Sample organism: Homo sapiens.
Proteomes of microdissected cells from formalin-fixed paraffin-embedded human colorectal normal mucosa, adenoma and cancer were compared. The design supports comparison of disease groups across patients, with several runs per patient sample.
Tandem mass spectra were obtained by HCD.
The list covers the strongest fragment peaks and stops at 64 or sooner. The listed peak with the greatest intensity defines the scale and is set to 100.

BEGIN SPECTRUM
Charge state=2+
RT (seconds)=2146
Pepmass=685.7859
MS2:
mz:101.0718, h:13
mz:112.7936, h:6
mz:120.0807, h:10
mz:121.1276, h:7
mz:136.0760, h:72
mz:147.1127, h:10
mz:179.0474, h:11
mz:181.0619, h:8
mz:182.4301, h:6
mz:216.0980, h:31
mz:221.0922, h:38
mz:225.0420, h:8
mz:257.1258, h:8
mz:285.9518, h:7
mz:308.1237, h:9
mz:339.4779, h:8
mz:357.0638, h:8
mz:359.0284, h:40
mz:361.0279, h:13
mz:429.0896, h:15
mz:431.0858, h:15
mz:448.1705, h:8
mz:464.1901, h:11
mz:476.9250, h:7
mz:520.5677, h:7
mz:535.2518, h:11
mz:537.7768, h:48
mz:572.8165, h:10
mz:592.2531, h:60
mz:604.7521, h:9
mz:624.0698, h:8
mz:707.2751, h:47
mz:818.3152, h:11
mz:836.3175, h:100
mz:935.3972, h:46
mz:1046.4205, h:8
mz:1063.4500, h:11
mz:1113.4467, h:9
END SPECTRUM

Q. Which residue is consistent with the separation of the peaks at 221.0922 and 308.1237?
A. The difference is 87.0315, which corresponds to serine (S), residue mass 87.0320.

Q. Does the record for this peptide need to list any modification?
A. Yes, this peptide carries carbamidomethylation on C11.

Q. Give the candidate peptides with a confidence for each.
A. YGSQVEDQREC[Carbamidomethyl] (prob. 99%)

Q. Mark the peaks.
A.
- immonium Q, 101.0718
- immonium Y, 136.0760
- y1, 179.0474
- int(SQ), 216.0980
- b2, 221.0922
- b3, 308.1237
- y3, 464.1901
- b5, 535.2518
- y4, 592.2531
- y5, 707.2751
- y6-H2O, 818.3152
- y6, 836.3175
- y7, 935.3972
- y8-NH3, 1046.4205
- y8, 1063.4500

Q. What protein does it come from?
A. Insulin-like growth factor 1 receptor (IGF1R, P08069), residues 869 to 879.

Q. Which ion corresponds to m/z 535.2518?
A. m/z 535.2518, ion b5, the first 5 residues (YGSQV), charge 1+.

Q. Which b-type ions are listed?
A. b2, b3 and b5.